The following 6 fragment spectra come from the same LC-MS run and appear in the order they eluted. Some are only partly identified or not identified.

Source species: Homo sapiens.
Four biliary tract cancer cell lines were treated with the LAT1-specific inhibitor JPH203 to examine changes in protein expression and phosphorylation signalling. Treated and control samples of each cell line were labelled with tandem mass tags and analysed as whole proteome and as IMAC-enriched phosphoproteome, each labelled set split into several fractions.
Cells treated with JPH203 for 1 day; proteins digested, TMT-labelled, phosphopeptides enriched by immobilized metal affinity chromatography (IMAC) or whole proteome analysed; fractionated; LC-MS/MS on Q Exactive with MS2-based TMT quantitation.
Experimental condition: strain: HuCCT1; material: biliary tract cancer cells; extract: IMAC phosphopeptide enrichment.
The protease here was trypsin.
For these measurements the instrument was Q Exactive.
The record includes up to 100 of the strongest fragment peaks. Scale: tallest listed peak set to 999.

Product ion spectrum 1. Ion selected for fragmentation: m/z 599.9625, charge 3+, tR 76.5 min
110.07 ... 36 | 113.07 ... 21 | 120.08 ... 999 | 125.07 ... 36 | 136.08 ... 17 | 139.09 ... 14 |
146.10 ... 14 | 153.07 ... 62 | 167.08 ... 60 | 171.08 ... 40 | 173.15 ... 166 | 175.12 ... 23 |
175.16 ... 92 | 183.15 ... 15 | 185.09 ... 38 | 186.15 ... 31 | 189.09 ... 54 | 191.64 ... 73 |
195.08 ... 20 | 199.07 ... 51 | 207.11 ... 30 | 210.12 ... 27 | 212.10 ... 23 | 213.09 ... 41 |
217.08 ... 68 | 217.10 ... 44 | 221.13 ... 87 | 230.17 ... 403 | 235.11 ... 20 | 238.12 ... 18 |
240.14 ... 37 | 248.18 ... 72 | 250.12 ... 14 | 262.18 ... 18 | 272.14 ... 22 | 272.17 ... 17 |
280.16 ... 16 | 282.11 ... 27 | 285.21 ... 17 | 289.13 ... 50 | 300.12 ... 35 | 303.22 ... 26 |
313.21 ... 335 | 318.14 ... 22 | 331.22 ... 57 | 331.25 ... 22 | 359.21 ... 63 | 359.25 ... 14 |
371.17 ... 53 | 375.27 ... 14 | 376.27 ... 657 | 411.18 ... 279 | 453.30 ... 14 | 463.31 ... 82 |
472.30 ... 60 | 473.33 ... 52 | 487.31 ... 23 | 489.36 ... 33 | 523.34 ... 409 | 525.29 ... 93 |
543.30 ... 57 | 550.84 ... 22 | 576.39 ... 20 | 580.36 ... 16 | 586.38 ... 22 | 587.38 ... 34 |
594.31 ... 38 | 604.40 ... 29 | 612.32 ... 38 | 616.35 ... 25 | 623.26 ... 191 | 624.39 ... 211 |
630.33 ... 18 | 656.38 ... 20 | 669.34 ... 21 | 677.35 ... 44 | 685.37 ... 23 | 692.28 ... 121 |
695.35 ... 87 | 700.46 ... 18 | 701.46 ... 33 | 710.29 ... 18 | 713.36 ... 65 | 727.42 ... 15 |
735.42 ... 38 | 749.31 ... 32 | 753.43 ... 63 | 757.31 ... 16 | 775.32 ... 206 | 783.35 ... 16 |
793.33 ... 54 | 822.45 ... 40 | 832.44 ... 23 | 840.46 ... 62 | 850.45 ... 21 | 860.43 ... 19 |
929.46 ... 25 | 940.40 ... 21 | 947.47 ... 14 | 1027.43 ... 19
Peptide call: [+229.1629]-T[+79.9663]PDSTFSETFK[+229.1629] - near certain
Calculated mass: 1796.8639 Da
Taxon: Homo sapiens
Assigned peaks: 120.08 F immonium, 376.27 y1, 523.34 y2, 230.17 whole tag, 411.18 b1, 624.39 y3, 623.26 b3, 692.28 b4-H2O, 525.29 b3-H3PO4, 217.08 internal-SE, 713.36 b5-H3PO4, 753.43 y4, 840.46 y5, 189.09 internal-ST, 793.33 b5-H2O, 199.07 internal-SE-H2O, 217.10 internal-FS-H2O, 213.09 internal-PD, 171.08 internal-ST-H2O, 822.45 y5-H2O, 612.32 b4-H3PO4, 185.09 internal-PD-CO, 735.42 y4-H2O, 300.12 internal-PDS, 207.11 internal-FS-CO, 282.11 internal-PDS-H2O, 940.40 b6-H2O, 235.11 internal-FS, 860.43 b6-H3PO4, 1027.43 b7-H2O, 262.18 y2++, 710.29 b4, 359.25 y1-NH3, 947.47 b7-H3PO4

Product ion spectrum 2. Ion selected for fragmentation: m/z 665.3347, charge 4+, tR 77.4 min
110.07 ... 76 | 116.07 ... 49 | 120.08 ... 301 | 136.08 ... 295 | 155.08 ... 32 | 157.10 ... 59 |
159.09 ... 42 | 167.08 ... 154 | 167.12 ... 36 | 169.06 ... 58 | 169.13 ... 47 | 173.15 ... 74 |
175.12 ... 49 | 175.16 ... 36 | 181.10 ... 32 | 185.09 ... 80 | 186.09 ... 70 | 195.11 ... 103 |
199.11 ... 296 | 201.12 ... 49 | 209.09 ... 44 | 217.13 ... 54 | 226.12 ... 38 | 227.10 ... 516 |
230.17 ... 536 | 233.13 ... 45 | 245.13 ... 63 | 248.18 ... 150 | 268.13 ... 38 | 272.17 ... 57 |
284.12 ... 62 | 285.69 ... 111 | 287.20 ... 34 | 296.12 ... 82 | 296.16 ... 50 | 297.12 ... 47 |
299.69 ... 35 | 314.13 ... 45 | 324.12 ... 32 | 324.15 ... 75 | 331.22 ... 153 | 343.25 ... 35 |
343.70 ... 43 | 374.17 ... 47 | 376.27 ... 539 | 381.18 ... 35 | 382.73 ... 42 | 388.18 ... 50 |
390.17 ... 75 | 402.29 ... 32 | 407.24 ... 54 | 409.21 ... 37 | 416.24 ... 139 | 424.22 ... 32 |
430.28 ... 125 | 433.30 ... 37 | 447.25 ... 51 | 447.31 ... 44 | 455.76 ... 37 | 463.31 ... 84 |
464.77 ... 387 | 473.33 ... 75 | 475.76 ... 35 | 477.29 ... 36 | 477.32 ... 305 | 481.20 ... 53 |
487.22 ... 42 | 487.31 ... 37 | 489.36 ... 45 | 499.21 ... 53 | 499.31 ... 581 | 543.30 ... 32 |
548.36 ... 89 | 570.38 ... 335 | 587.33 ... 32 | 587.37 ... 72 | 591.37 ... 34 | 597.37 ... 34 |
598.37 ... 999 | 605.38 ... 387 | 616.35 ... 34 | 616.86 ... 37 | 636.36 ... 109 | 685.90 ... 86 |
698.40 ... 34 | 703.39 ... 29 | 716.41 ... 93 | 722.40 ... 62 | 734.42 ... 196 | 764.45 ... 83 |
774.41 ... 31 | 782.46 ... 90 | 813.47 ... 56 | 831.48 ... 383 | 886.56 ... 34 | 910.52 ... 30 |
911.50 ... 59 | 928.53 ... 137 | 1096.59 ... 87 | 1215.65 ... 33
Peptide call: [+229.1629]-TVS[+79.9663]VPSEGQFPEYPPEGATK[+229.1629] - near certain
Calculated mass: 2657.3032 Da
Taxon: Homo sapiens
Assigned peaks: 598.37 b4-H3PO4, 499.31 b3-H3PO4, 376.27 y1, 230.17 whole tag, 227.10 internal-PE, 605.38 y4, 464.77 y7++, 831.48 y6, 477.32 y2, 120.08 F immonium, 199.11 internal-PE-CO, 136.08 Y immonium, 734.42 y5, 167.08 internal-PS-H2O, 331.22 b1, 416.24 y6++, 928.53 y7, 430.28 b2, 195.11 internal-PP, 716.41 y5-H2O, 782.46 b6-H3PO4, 548.36 y3, 1096.59 b9-H3PO4, 296.12 internal-PSE-H2O, 185.09 internal-PS, 390.17 internal-PEY, 324.15 internal-PPE, 587.37 y4-H2O, 186.09 internal-GQ, 245.13 internal-FP, 284.12 internal-PEG, 157.10 internal-PS-CO, 911.50 b7-H3PO4, 813.47 y6-H2O, 407.24 y6-H2O++, 217.13 internal-FP-CO, 499.21 internal-PSEGQ, 374.17 internal-FPE, 314.13 internal-PSE, 209.09 internal-PE-H2O, 487.22 internal-PEYP, 455.76 y7-H2O++, 167.12 internal-PP-CO, 381.18 internal-PPEG, 402.29 a2, 910.52 y7-H2O

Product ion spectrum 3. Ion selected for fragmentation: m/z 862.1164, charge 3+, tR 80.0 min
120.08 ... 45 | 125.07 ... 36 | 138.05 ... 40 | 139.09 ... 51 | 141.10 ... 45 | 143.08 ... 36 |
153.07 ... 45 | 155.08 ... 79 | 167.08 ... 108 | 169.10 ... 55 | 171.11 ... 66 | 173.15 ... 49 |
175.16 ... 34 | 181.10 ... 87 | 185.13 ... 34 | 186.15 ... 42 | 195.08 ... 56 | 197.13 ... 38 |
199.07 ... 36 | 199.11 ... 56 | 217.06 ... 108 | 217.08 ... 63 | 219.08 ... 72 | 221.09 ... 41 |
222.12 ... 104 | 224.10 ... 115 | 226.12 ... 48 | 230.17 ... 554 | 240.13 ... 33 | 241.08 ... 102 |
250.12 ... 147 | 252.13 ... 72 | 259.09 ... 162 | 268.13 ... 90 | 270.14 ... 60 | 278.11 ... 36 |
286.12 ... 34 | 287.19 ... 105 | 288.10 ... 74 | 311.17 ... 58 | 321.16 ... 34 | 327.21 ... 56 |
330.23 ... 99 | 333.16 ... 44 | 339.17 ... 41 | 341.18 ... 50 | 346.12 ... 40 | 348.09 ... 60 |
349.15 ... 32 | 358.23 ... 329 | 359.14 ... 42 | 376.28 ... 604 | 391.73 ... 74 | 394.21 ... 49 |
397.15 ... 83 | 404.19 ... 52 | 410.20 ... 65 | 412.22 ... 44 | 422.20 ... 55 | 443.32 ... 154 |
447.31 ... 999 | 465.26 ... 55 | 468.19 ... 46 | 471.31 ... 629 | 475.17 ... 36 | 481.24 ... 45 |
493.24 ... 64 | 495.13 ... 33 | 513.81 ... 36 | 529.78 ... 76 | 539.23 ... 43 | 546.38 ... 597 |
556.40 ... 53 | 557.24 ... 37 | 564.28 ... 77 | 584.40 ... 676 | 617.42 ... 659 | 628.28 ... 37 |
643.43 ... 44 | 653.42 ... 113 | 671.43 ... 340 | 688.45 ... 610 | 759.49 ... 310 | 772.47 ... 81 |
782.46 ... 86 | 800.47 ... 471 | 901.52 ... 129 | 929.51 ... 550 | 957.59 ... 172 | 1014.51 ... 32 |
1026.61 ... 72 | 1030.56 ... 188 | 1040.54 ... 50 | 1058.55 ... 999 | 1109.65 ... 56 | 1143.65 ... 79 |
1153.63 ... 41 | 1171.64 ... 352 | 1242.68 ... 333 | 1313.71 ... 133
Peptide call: [+229.1629]-GAILSEEELAAM[+15.9949]S[+79.9663]PTAAAVAK[+229.1629] - near certain
Calculated mass: 2583.3273 Da
Taxon: Homo sapiens
Assigned peaks: 1058.55 b8, 447.31 y2, 584.40 b4, 617.42 y4, 471.31 b3, 688.45 y5, 376.28 y1, 546.38 y3, 230.17 whole tag, 929.51 b7, 800.47 b6, 1171.64 b9, 671.43 b5, 1242.68 b10, 358.23 b2, 759.49 y6, 1030.56 a8, 957.59 y8, 259.09 internal-EE, 443.32 a3, 1313.71 b11, 901.52 a7, 653.42 b5-H2O, 287.19 b1, 241.08 internal-EE-H2O, 330.23 a2, 181.10 internal-PT-H2O, 782.46 b6-H2O, 772.47 a6, 1143.65 a9, 219.08 internal-AM[+15.9949], 252.13 internal-PTA-H2O, 1026.61 y9-H3PO4, 171.11 internal-AV, 217.08 internal-SE, 270.14 internal-PTA, 199.11 internal-PT, 556.40 a4, 1040.54 b8-H2O, 341.18 internal-PTAA, 412.22 internal-PTAAA, 643.43 a5, 1153.63 b9-H2O, 346.12 internal-SEE, 475.17 internal-SEEE, 143.08 internal-AA, 513.81 y9-H3PO4++, 199.07 internal-SE-H2O, 185.13 internal-AI

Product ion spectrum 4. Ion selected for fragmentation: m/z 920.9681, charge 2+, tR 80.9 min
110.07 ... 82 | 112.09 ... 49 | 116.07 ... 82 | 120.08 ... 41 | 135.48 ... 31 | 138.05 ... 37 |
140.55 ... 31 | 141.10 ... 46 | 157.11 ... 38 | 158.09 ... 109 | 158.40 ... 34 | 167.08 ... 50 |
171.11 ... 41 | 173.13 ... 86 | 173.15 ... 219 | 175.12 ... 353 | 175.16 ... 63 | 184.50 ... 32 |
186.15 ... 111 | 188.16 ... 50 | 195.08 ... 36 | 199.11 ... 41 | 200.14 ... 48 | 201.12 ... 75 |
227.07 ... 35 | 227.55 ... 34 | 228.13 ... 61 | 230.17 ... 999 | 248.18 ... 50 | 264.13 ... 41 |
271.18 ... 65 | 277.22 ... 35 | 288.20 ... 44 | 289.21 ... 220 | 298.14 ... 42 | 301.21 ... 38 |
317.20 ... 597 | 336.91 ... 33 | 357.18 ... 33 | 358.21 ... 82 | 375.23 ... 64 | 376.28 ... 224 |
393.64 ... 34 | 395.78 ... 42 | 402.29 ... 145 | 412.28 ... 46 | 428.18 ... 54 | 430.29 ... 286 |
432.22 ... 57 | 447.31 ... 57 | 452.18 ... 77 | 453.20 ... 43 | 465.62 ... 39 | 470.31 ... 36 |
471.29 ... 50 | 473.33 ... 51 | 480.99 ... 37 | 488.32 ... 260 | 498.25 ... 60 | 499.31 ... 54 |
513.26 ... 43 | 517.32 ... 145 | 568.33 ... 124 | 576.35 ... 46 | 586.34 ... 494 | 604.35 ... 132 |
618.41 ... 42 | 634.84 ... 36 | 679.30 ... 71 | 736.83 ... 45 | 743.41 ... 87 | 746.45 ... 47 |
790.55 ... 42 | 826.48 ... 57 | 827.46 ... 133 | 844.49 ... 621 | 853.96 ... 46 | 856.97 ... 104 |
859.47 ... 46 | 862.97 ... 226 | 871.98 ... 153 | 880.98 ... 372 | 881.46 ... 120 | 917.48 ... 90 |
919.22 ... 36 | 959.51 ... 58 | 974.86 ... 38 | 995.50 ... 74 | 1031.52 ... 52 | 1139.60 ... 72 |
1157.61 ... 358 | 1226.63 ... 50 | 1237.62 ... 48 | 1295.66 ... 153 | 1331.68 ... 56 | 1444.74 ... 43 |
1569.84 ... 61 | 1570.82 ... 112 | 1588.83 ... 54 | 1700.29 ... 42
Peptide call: [+229.1629]-SLSS[+79.9663]PTDNLELSLR - very likely; else [+229.1629]-SLSSPT[+79.9663]DNLELSLR - long shot
The fragments leave the site open.
Calculated mass: 1839.9182 Da
Taxon: Homo sapiens
Assigned peaks for the leading candidate: 230.17 whole tag, 844.49 y7, 317.20 b1, 586.34 b4-H3PO4, 1157.61 y10, 175.12 y1, 430.29 b2, 488.32 y4, 289.21 a1, 871.98 parent-H3PO4++, 402.29 a2, 517.32 b3, 827.46 y7-NH3, 158.09 y1-NH3, 173.13 internal-LS-CO, 358.21 y3-NH3, 201.12 internal-LS, 1139.60 y10-H2O, 271.18 y2-NH3, 375.23 y3, 228.13 internal-NL, 959.51 y8, 826.48 y7-H2O, 428.18 internal-PTDN, 499.31 b3-H2O, 471.29 y4-NH3, 1226.63 y11-H3PO4, 112.09 R-NH3 immonium, 200.14 internal-NL-CO, 412.28 b2-H2O, 288.20 y2, 199.11 internal-PT, 171.11 internal-PT-CO, 157.11 y1-H2O, 470.31 y4-H2O, 357.18 internal-NLE

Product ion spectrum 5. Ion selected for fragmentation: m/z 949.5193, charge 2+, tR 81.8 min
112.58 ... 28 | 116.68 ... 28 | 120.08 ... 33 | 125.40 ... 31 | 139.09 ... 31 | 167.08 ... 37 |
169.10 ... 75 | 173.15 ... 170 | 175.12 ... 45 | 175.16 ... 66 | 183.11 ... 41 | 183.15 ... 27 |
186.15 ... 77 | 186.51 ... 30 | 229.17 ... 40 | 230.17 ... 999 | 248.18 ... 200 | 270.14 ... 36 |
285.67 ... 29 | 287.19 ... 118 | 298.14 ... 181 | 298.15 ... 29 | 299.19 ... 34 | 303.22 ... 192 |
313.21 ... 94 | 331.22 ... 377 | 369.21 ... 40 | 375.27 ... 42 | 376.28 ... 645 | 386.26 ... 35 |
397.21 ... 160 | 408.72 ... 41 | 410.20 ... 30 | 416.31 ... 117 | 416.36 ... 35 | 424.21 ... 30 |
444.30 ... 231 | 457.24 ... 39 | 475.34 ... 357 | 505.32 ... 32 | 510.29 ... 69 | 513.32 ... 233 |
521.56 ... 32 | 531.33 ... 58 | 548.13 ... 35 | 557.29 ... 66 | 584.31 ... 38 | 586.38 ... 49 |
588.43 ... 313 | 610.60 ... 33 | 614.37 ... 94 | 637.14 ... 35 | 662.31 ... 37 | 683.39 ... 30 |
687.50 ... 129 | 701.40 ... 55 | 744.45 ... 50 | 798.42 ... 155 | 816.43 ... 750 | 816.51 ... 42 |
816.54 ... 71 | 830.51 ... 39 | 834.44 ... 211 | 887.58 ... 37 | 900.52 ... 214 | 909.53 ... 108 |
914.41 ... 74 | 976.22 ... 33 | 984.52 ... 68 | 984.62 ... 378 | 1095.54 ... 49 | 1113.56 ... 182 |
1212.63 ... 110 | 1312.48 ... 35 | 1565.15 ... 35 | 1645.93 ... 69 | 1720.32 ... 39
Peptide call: [+229.1629]-TIST[+79.9663]SDPAEVLVK[+229.1629] - toss-up; else [+229.1629]-TISTS[+79.9663]DPAEVLVK[+229.1629] - toss-up; else [+229.1629]-TIS[+79.9663]TSDPAEVLVK[+229.1629] - long shot
The fragments leave the site open.
Taxon: Homo sapiens
Assigned peaks for the leading candidate: 230.17 whole tag, 816.43 b6-H3PO4, 376.28 y1, 984.62 y7, 331.22 b1, 475.34 y2, 588.43 y3, 513.32 b3-H2O, 444.30 b2, 900.52 parent-H3PO4++, 303.22 a1, 1113.56 b9-H3PO4, 298.14 internal-PAE, 397.21 internal-PAEV, 687.50 y4, 416.31 a2, 1212.63 b10-H3PO4, 614.37 b4-H3PO4, 169.10 internal-PA, 914.41 b6, 816.54 y5, 510.29 internal-PAEVL, 984.52 b8-H3PO4, 531.33 b3, 701.40 b5-H3PO4, 887.58 y6

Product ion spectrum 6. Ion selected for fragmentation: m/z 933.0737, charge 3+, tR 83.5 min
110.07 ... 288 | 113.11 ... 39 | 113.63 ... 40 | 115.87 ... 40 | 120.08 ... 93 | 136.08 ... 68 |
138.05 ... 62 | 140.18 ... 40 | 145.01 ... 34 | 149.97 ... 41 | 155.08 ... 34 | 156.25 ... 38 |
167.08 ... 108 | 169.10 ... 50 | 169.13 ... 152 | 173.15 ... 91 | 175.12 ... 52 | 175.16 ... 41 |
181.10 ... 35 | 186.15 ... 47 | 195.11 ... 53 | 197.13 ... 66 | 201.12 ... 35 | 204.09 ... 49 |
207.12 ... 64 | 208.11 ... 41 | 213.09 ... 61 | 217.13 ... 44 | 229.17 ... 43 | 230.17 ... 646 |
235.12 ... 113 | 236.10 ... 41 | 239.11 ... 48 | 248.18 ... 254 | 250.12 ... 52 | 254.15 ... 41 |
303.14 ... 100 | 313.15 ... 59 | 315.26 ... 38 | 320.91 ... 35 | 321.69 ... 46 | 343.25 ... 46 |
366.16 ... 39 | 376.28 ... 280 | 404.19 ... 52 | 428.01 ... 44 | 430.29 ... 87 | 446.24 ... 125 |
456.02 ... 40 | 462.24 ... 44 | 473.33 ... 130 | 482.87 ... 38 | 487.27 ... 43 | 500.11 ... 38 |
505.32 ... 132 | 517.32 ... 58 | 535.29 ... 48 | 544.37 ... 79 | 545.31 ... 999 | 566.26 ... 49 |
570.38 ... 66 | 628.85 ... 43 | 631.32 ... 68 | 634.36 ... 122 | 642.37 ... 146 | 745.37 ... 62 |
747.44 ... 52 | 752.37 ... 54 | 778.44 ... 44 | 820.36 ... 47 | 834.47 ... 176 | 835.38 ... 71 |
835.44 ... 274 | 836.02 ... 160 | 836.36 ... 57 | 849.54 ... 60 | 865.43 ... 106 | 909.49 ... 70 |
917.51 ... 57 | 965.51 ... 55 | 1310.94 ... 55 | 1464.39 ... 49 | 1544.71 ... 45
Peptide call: [+229.1629]-LSDPPTS[+79.9663]PSS[+79.9663]PSQMMPHVQTHF - long shot; else [+229.1629]-LSDPPTS[+79.9663]PSSPS[+79.9663]QMMPHVQTHF - long shot; else [+229.1629]-LSDPPT[+79.9663]SPSS[+79.9663]PSQMMPHVQTHF - long shot; else [+229.1629]-LSDPPTS[+79.9663]PS[+79.9663]SPSQMMPHVQTHF - long shot
The fragments leave the site open.
Assigned peaks for the leading candidate: 545.31 b3, 230.17 whole tag, 110.07 H immonium, 642.37 b4, 865.43 y7, 303.14 y2, 120.08 F immonium, 430.29 b2, 909.49 b7-H3PO4, 631.32 y5, 313.15 internal-PSQ, 517.32 a3, 404.19 y3, 343.25 b1, 462.24 internal-PHVQ, 366.16 internal-MPH, 315.26 a1